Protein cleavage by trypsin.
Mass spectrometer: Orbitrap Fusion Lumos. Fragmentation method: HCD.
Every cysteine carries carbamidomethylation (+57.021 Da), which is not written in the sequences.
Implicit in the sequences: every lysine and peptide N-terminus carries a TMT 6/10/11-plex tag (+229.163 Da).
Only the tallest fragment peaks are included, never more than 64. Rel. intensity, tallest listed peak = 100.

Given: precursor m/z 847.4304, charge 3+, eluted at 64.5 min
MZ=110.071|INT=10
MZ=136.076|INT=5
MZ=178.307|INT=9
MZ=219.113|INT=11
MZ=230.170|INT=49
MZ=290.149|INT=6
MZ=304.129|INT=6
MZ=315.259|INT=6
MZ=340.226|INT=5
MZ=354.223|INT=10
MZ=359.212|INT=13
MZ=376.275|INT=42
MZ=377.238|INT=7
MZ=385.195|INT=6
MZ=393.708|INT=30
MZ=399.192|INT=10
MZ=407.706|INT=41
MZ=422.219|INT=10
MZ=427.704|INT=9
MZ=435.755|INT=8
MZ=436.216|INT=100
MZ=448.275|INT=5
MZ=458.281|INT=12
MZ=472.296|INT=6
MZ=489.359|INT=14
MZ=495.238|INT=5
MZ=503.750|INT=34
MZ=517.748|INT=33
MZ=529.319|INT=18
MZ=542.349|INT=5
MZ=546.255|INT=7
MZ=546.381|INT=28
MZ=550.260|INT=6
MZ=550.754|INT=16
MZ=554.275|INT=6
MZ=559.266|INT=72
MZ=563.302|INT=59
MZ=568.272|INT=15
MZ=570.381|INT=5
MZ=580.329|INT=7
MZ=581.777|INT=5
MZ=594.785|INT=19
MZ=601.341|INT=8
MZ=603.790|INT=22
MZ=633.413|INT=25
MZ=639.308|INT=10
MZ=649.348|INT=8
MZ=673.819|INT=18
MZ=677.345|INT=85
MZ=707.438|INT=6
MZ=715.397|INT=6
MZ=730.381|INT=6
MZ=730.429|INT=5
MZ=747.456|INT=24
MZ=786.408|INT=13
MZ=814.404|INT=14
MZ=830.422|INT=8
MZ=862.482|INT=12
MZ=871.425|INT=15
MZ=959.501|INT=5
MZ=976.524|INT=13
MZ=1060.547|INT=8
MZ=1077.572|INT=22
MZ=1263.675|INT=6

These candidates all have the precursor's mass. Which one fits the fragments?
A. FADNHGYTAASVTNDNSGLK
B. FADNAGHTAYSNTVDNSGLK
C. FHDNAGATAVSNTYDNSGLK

A. b and y ions with a match: 21 for A, 12 for B and 11 for C.

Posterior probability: 99%
Fragment matches:
436.22	b6++
677.35	b4
559.27	b8-H2O++
563.30	b3
230.17	cleaved tag
376.28	y1
407.71	b5++
517.75	b7++
546.38	y3
633.41	y4
747.46	y5
603.79	b9++
1077.57	y8
594.79	b9-H2O++
673.82	b11-H2O++
871.43	b6
568.27	b8++
814.40	b5
489.36	y2
786.41	a5
976.52	y7
862.48	y6
110.07	Imm-H
639.31	b10++
399.19	b5-NH3++
427.70	b6-NH3++
1060.55	y8-NH3
649.35	a4
377.24	b1
1263.68	y10
959.50	y7-NH3
448.28	b2
136.08	Imm-Y
730.43	y5-NH3